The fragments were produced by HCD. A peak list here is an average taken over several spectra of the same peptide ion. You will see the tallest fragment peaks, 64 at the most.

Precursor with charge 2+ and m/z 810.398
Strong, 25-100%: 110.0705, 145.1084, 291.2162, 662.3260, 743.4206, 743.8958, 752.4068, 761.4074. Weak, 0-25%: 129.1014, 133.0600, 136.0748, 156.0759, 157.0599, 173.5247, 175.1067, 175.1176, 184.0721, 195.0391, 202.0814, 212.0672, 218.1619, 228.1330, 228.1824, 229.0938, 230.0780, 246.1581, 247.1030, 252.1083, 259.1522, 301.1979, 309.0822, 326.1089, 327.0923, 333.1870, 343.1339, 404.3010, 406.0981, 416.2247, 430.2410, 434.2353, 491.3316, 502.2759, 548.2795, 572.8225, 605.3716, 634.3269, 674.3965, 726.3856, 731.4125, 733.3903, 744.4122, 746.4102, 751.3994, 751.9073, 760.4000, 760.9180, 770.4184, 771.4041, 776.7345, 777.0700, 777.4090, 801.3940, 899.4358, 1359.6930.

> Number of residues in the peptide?
Residues: 12.

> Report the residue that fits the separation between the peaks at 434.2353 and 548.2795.
gap=114.0442; residue=asparagine (N); residue mass=114.0429

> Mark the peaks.
| m/z | ion |
|---|---|
| 145.11 | intact tag |
| 218.16 | a1 |
| 246.16 | b1 |
| 291.22 | y1 |
| 333.19 | b2 |
| 404.30 | y2 |
| 416.22 | b3-H2O |
| 434.24 | b3 |
| 491.33 | y3 |
| 548.28 | b4 |
| 605.37 | y4 |
| 634.33 | a5 |
| 662.33 | b5 |
| 674.40 | y5-H3PO4 |
| 801.39 | prec-H2O^2 |

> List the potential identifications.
{"[+144.1021]-TSTNNVSS[+79.9663]NSLK[+144.1021]": 0.90, "[+144.1021]-TSTNNVS[+79.9663]SNSLK[+144.1021]": 0.10}

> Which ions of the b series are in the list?
b1, b2, b3, b4 and b5.

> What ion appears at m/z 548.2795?
The ion observed at m/z 548.2795 is b4. It represents the first 4 residues (TSTN), charge 1+.

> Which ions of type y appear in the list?
y1, y2, y3 and y4.